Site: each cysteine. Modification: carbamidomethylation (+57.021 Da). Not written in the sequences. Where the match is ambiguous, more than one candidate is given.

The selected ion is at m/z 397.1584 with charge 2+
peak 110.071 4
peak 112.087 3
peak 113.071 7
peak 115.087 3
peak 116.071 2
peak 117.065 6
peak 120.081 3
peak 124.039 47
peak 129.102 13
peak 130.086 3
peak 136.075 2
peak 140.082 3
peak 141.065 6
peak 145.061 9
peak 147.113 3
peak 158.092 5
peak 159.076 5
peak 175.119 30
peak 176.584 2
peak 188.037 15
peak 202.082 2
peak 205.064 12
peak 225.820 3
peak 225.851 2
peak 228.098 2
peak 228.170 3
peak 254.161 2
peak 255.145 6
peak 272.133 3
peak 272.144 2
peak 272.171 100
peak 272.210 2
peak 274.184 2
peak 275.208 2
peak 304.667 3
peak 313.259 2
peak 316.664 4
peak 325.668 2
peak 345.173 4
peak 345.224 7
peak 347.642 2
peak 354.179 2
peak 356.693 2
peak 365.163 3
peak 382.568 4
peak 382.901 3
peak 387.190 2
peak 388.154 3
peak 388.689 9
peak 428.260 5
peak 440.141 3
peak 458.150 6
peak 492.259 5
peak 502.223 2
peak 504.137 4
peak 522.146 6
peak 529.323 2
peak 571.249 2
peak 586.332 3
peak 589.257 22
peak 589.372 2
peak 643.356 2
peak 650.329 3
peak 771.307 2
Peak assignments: 175.119: y1 +R, 272.171: y2 +P, 502.223: y4 +DD, 589.257: y5 +S, 205.064: b2 +GM[Oxidation], 522.146: b5 +SDD, 158.092: y1-NH3, 254.161: y2-H2O, 255.145: y2-NH3, 571.249: y5-H2O, 141.065: b2-CH4SO, 228.098: b3-CH4SO, 458.150: b5-CH4SO, 504.137: b5-H2O, 365.163: prec-CH4SO²⁺, 388.154: prec-H2O²⁺, 112.087: immonium R-NH3
Call: GM[Oxidation]SDDPR, 0.95
Elemental formula: C29H48N10O14S; Calculated monoisotopic mass: 792.3072 Da; Precursor error: -6.3 ppm; Intensity explained: 50%; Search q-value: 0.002; Source protein: SWI/SNF-related matrix-associated actin-dependent regulator of chromatin subfamily A member 4 (SMARCA4, P51532); Position in protein: 83-89; Organism: Homo sapiens; Measured neutral mass: 792.302 Da; Residues the ladder does not order: G1-M2

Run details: Sample from Homo sapiens. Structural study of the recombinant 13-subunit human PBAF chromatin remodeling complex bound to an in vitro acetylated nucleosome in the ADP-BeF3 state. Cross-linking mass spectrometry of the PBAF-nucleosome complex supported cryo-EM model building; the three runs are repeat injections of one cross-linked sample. Experimental condition: strain: Expi293F; material: purified recombinant PBAF complex bound to acetylated nucleosome; treatment: DSS cross-linking with ADP-BeF3. Proteins were proteolysed with trypsin. The instrument in this experiment was Q Exactive; ions were fragmented by HCD.